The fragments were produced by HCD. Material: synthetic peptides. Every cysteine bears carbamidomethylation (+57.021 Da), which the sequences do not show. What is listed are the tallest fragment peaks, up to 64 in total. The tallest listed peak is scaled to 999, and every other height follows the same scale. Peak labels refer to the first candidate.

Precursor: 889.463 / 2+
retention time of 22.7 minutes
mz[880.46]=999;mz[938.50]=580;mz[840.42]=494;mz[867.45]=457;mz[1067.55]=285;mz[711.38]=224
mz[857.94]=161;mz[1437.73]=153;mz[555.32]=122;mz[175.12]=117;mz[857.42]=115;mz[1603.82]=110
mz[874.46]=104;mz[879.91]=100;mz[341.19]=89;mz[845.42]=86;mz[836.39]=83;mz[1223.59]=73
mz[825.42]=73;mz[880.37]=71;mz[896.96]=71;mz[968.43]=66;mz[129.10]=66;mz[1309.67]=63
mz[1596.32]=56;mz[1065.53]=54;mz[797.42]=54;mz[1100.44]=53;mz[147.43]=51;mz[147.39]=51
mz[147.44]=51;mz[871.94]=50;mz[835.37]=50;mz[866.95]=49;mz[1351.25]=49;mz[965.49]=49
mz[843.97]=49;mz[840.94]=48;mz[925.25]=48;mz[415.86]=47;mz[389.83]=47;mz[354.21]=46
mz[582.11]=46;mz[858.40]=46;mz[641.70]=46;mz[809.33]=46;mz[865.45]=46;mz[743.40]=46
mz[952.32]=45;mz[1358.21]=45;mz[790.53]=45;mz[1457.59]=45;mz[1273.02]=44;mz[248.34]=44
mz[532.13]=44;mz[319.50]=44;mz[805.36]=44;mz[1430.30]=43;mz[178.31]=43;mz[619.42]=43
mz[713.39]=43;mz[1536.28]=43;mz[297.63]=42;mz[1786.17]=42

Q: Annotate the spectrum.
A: 880.46 precursor-H2O^2; 938.50 y10; 840.42 b7; 1067.55 y11; 711.38 b6; 1437.73 y14; 555.32 y5; 175.12 y1; 1603.82 b16; 341.19 b3; 1223.59 b12; 1309.67 y13; 1065.53 b10; 797.42 y15^2; 840.94 y16^2; 354.21 y3-NH3; 713.39 y7

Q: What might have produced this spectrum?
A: PSRQLEEPGAGTPSPVR [99%]

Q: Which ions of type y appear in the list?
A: y1, y5, y7, y10, y11, y13, y14, y15 and y16.